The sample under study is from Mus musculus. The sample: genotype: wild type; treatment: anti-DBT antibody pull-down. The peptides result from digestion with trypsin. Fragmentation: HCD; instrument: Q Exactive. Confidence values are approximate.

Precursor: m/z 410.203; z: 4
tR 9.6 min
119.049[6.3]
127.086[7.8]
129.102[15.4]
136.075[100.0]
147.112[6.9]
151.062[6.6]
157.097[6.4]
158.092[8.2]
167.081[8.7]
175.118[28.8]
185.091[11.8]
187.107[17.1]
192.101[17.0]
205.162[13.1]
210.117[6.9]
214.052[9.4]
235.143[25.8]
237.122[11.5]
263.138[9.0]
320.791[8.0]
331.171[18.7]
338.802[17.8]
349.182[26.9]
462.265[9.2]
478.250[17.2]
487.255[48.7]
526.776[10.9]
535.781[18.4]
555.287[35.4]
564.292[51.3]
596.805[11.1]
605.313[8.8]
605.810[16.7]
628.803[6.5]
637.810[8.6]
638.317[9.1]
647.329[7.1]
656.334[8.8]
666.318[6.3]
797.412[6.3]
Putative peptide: VYTM(ox)GPPREELSSR
Estimated probability: 99%
PTMs: oxidation on M4
Intensity explained: 67%
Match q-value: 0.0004
Measured neutral mass: 1636.783 Da
Stretches of unproven order: V1-Y2, P7-E10
Assignments:
mz,ion
175.118,y1
349.182,y3
462.265,y4
487.255,y8++
535.781,y9++
564.292,y10++
637.810,y11++
263.138,b2
158.092,y1-NH3
331.171,y3-H2O
478.250,y8-H2O++
526.776,y9-H2O++
555.287,y10-H2O++
605.810,y11-CH4SO++
628.803,y11-H2O++
235.143,a2
136.075,immonium Y
638.317,y11++ 13C